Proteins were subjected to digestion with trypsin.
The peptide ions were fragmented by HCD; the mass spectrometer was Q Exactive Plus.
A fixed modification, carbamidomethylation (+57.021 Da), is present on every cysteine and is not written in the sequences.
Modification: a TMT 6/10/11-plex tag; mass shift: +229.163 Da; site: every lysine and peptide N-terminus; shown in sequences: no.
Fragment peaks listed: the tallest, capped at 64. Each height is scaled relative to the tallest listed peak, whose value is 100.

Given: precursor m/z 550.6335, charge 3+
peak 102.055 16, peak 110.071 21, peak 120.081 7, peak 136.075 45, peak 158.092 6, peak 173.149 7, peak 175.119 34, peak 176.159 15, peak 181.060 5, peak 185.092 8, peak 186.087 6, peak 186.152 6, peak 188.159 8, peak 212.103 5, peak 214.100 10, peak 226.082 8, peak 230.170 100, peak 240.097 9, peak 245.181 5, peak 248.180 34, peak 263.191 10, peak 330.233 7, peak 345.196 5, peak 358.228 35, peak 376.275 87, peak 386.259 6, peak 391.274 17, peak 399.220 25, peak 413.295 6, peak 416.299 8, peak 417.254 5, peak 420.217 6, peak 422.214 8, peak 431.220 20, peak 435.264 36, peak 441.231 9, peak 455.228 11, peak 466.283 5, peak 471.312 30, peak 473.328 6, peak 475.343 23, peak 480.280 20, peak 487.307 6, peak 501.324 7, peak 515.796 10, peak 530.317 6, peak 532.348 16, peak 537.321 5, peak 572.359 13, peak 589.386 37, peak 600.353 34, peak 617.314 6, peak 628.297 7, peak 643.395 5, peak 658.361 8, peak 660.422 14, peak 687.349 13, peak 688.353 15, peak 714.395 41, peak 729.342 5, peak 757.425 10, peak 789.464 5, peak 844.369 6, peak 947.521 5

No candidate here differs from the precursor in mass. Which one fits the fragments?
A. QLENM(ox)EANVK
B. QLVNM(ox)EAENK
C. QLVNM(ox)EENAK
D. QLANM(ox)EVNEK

A

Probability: 99%
Fragment matches: cleaved tag 230.170; y1 376.275; b4 714.395; y3 589.386; b1 358.228; b3 600.353; b2 471.312; y2 475.343; imm E 102.055; y4 660.422; a3 572.359; a1 330.233; y5 789.464; y4-17 643.395